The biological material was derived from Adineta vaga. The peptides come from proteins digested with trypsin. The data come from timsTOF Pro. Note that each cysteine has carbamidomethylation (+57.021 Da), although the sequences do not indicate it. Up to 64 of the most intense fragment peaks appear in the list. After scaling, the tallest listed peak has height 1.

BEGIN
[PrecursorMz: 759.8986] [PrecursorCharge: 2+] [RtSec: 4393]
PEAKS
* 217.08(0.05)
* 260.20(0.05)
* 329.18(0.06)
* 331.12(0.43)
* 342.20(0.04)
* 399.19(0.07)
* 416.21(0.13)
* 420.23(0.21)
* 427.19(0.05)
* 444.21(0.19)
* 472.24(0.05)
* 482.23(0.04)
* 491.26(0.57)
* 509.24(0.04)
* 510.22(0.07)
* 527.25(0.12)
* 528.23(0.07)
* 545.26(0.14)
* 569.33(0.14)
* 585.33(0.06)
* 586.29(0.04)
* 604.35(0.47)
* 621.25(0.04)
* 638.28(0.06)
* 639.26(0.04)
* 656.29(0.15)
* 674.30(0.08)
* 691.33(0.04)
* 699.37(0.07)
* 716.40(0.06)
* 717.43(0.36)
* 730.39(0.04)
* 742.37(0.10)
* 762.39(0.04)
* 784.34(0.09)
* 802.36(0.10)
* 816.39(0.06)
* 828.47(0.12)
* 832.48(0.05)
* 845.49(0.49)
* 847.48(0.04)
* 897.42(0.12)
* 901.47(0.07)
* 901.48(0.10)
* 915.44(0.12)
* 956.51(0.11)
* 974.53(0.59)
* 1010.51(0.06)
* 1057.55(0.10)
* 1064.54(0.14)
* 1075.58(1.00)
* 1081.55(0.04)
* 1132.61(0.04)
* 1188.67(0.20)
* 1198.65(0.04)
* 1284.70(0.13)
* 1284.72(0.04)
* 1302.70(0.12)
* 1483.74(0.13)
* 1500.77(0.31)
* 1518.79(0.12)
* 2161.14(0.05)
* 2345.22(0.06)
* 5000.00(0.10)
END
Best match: SENLTEQLIACLK
Certainty: 99%
Theoretical neutral mass: 1517.7759 Da
Mass error: +4.4 ppm
Explained intensity: 71%
Cleavages seen: 10 of 12
Order not fixed by the main ion series: S1-E2, L12-K13
Peak assignments:
- y9, 1075.58
- y8, 974.53
- y4, 491.26
- y7, 845.49
- y5, 604.35
- b3, 331.12
- y6, 717.43
- y3, 420.23
- y10, 1188.67
- b4, 444.21
- b6-H2O, 656.29
- b5, 545.26
- a4, 416.21
- y11-H2O, 1284.70
- b8, 915.44
- b5-H2O, 527.25
- y11, 1302.70
- p, 1518.79
- y7-NH3, 828.47
- b7, 802.36
- b7-H2O, 784.34
- b6, 674.30
- b5-NH3, 528.23
- int NLT, 329.18
- b9-H2O, 1010.51
- int LTEQ, 472.24
- y2, 260.20
- b4-NH3, 427.19
- b2, 217.08
- b10-H2O, 1081.55
Likely interfering peptide: EVLLYGQFPPIDK (2+, m/z 759.91): b3 342.20, y5 569.33, y6 716.40, y8 901.48, y9 1064.54